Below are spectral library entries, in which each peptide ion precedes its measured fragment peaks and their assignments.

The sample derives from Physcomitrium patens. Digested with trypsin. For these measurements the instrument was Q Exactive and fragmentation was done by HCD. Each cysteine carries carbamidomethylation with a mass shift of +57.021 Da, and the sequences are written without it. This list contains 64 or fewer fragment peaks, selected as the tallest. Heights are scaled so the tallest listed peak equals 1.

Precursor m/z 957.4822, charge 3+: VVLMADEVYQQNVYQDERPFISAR
(132.154 0.084)
(169.133 0.170)
(171.136 0.089)
(171.148 0.477) = a2
(175.119 0.110) = y1
(199.144 1.000) = b2
(217.136 0.130)
(220.668 0.092)
(230.113 0.155)
(301.149 0.408)
(312.228 0.554) = b3
(372.224 0.163)
(466.139 0.105)
(487.502 0.105)
(797.899 0.328) = y13^2
(861.930 0.242) = y14^2
(918.445 0.128)
(925.957 0.259) = y15^2
(975.534 0.339) = y8
(1007.504 0.601) = y16^2
(1007.988 0.636)
(1057.018 0.405) = y17^2
(1057.533 0.221)
(1090.570 0.111) = y9
(1113.048 0.120) = y18-NH3^2
(1113.525 0.135)
(1121.533 0.185) = y18^2
(1122.043 0.282) = y18^2 13C
(1179.068 0.509) = y19^2
(1214.592 0.712) = y20^2
(1237.460 0.123)
(1280.083 0.285) = y21^2
(1336.615 0.271)
(1514.745 0.260)
(1515.770 0.122)
(1932.792 0.143)
(2301.438 0.147)
(2800.537 0.139)
ID confidence: 0.99

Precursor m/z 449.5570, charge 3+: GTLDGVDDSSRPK
(102.055 0.134)
(103.052 0.467)
(113.063 0.151)
(113.071 0.278)
(117.068 0.103)
(120.081 0.302)
(129.102 0.314) = y1-H2O
(131.082 0.478) = a2
(131.096 0.633)
(136.076 0.297)
(137.072 0.157)
(147.113 0.151) = y1
(149.107 0.108)
(157.075 0.291)
(157.098 0.130)
(159.076 0.265) = b2
(161.083 0.109)
(173.143 0.395)
(175.086 0.289)
(179.107 0.267)
(183.113 0.134)
(187.144 0.198)
(189.138 0.152)
(201.139 0.199)
(203.082 0.358)
(229.118 0.104)
(243.127 0.111)
(244.165 0.188) = y2
(250.145 0.153)
(251.141 0.835)
(286.140 0.122) = internal LDG
(301.121 0.106)
(332.192 0.116)
(343.141 0.112)
(381.180 0.429)
(391.176 0.130)
(402.696 0.168) = y7^2
(452.221 0.243)
(453.215 1.000)
(480.741 0.220) = y9^2
(491.241 0.166)
(519.244 0.111)
(537.285 0.148)
(538.257 0.359) = y10^2
(563.290 0.103)
(565.244 0.252)
(573.264 0.169)
(574.331 0.136) = y5
(575.325 0.111)
(582.258 0.149)
(583.256 0.650)
(591.306 0.297)
(592.302 0.110)
(594.797 0.123) = y11^2
(654.291 0.100)
(655.288 0.512)
(672.347 0.108)
(689.355 0.322) = y6
(691.369 0.210)
(763.411 0.111)
(804.389 0.547) = y7
(805.379 0.155)
(885.390 0.100)
(960.475 0.143) = y9
ID confidence: 0.99